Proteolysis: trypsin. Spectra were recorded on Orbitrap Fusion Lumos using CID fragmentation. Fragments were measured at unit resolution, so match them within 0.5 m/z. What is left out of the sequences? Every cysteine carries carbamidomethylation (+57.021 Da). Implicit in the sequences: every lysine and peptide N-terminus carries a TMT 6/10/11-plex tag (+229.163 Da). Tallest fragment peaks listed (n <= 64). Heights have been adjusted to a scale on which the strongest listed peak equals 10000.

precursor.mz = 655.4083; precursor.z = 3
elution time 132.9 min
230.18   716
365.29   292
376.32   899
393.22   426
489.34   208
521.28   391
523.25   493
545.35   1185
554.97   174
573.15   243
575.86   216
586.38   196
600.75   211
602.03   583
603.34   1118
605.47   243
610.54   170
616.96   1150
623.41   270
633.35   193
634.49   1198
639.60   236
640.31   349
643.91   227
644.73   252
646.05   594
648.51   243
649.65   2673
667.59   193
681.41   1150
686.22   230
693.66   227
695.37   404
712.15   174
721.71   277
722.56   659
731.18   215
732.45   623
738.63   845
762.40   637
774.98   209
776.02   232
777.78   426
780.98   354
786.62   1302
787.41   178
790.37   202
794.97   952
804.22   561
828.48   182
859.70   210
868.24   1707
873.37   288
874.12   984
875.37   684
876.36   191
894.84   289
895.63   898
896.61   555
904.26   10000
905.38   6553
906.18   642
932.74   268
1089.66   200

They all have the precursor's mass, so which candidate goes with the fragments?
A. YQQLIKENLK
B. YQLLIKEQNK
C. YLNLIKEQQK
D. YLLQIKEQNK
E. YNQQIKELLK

Answer: A

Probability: 0.99
Assigned peaks:
365.29 → a1
376.32 → y1
393.22 → b1
489.34 → y2
521.28 → b2
545.35 → y5^2
602.03 → y6^2
603.34 → y3
616.96 → b6^2
681.41 → b7^2
722.56 → y8^2
732.45 → y4
738.63 → b8^2
762.40 → b4
794.97 → b9^2
875.37 → b5
876.36 → b5 M+1
1089.66 → y5